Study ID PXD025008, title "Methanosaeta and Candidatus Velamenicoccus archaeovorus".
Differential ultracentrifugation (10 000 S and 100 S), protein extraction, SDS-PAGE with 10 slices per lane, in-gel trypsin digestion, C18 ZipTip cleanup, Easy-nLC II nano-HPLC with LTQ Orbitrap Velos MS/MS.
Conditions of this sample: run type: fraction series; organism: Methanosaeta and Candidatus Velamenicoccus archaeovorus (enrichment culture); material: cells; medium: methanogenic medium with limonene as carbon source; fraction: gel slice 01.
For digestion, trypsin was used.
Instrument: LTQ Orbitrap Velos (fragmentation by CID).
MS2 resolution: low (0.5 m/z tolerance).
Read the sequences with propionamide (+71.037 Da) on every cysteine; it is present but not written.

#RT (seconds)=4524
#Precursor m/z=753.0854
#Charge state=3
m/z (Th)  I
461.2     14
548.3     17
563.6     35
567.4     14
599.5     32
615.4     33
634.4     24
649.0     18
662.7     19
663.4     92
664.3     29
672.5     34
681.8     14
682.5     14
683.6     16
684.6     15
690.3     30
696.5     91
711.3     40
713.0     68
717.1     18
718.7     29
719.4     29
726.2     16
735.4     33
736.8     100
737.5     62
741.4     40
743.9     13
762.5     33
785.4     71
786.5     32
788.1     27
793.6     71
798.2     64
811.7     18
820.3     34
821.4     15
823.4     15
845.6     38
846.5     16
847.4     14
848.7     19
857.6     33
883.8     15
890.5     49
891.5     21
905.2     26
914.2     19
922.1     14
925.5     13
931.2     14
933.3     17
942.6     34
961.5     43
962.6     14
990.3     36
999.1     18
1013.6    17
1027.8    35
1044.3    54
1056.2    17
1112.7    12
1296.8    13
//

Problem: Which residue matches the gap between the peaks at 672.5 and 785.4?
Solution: The two peaks differ by 112.9; this matches leucine or isoleucine (L/I), residue mass 113.1.

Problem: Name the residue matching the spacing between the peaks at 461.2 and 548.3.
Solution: For a gap of 87.1, the match is serine (S), with residue mass 87.0.

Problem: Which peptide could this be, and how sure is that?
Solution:
1. GIPYIQIPTSLLAQVDSSIGGK 0.99

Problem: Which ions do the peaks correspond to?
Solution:
* 461.2 = y_5
* 548.3 = y_6
* 649.0 = b_12++
* 663.4 = y_7
* 664.3 = y_7 iso1
* 672.5 = b_6
* 736.8 = y_15++
* 762.5 = y_8
* 785.4 = b_7
* 786.5 = b_7 iso1
* 793.6 = y_16++
* 798.2 = b_15++
* 857.6 = y_17++
* 890.5 = y_9
* 891.5 = y_9 iso1
* 905.2 = y_18-H2O++
* 914.2 = y_18++
* 942.6 = b_18++
* 961.5 = y_10
* 962.6 = y_10 iso1
* 999.1 = b_19++
* 1027.8 = b_20++
* 1044.3 = y_20++
* 1056.2 = b_21++
* 1296.8 = b_12

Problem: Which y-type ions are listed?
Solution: y5, y6, y7, y8, y9, y10, y15, y16, y17, y18 and y20.

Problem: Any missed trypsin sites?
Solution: There are none.

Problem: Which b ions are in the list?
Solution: b6, b7, b12, b15, b18, b19, b20 and b21.